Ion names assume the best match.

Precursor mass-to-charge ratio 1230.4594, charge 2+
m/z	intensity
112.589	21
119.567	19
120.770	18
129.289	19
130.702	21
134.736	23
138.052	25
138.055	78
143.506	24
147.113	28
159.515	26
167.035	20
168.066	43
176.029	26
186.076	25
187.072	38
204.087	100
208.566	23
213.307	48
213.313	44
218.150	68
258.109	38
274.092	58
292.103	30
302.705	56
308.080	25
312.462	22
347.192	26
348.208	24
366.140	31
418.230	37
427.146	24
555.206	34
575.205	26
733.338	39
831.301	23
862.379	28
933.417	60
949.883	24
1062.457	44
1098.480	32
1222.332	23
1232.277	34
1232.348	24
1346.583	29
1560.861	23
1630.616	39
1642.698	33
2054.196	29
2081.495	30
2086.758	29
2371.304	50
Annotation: 147.113 -> y1 +K, 218.150 -> y2 +A, 347.192 -> y3 +E, 418.230 -> y4 +A, 733.338 -> y7 +GEE, 862.379 -> y8 +E, 933.417 -> y9 +A, 1062.457 -> y10 +E, 831.301 -> b7, 427.146 -> b4-18, 555.206 -> b5-18, 258.109 -> int. AEG
Candidate peptides:
#1 EEGEQEEGET[+79.9663]EAEAEGEEAEAK | fairly confident, 90%
Precursor mass error: +0.9 ppm
Bond coverage: 9 of 21
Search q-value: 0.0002
Protein match: Neurofilament medium polypeptide (NEFM, P07197)
Residues: 562-583
Species: Homo sapiens
Order not shown by the fragments: E1-E7, G8-A12, G16-E18

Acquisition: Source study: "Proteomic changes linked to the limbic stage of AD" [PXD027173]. Source organism: Homo sapiens. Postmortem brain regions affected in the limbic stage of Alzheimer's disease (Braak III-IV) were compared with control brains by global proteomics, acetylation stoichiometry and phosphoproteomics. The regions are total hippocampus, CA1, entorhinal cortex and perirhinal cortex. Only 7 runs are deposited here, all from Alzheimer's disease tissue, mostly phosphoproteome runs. The sample: material: brain tissue, CA1 field of hippocampus; clinical group: Alzheimer's disease (Braak stage III-IV); extract: Fe(III)-IMAC phosphopeptide enrichment. Digestion was done with trypsin. The measurements used Q Exactive HF as the mass spectrometer and HCD for fragmentation.